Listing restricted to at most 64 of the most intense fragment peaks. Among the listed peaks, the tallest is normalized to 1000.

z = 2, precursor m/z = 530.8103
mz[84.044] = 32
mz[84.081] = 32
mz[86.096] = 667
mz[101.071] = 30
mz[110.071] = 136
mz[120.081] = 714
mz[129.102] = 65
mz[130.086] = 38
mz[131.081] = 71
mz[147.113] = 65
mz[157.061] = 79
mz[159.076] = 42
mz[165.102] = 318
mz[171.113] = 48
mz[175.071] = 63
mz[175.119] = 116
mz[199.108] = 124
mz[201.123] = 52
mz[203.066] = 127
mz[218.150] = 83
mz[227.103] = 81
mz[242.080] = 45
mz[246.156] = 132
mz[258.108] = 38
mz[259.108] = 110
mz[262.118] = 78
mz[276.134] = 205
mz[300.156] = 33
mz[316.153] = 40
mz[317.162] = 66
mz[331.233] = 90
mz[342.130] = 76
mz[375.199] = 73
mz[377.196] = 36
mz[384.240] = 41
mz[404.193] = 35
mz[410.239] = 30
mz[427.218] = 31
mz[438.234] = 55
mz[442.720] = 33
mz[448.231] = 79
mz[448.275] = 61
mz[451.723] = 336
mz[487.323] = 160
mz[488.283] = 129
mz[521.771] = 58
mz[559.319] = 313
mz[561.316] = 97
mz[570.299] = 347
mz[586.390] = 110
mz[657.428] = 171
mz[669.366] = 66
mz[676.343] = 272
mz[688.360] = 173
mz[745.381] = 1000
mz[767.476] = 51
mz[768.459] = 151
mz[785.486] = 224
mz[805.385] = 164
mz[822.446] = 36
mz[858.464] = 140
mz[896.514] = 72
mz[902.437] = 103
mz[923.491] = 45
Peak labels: 147.11: y1 +K, 218.15: y2 +A, 331.23: y3 +L, 487.32: y5 +GV, 586.39: y6 +V, 657.43: y7 +A, 785.49: y8 +Q, 276.13: b2 +FQ, 404.19: b3 +Q, 129.10: y1-H2O, 130.09: y1-NH3, 201.12: y2-NH3, 768.46: y8-NH3, 259.11: b2-NH3, 84.04: Imm-Q-NH3, 84.08: Imm-K-NH3, 86.10: Imm-L/I, 101.07: Imm-Q, 120.08: Imm-F
Best match: FQQAVGVLAK
Est. probability: 0.99
Modifications: none
Molecular formula: C49H81N13O13
Calculated monoisotopic mass: 1059.6077 Da
Matched intensity: 35%
Cleavages seen: 7 of 9
Order not fixed by the main ion series: F1-Q2, G6-V7

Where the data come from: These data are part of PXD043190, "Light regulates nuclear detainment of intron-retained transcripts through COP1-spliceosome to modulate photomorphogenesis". The sample material stems from Arabidopsis thaliana. The digesting enzyme was trypsin. Acquisition: HCD on Orbitrap Fusion.